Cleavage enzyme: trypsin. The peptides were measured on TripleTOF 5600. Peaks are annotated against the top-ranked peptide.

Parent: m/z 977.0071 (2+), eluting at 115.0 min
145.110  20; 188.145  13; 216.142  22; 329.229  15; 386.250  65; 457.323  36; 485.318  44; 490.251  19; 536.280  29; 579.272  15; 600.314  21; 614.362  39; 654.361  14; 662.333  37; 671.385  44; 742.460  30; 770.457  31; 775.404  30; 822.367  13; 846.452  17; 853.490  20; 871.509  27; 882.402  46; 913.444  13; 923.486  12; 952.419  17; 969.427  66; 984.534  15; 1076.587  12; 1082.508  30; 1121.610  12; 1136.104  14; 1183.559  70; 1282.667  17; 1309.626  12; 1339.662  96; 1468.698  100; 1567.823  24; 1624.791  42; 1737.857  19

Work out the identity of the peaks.
y7 at 882.402; y8 at 969.427; y9 at 1082.508; y10 at 1183.559; y11 at 1282.667; y12 at 1339.662; y13 at 1468.698; y15 at 1624.791; y16 at 1737.857; b2 at 329.229; b3 at 386.250; b4 at 485.318; b5 at 614.362; b6 at 671.385; b7 at 770.457; b8 at 871.509; y8-NH3 at 952.419; b8-H2O at 853.490; a4 at 457.323; a7 at 742.460; intact tag at 145.110

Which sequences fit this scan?
#1 (itraq4)-ALGVEGVTISPGFNYER (0.99)

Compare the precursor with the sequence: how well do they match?
The deviation from the calculated m/z of 977.0135 is -6.6 ppm.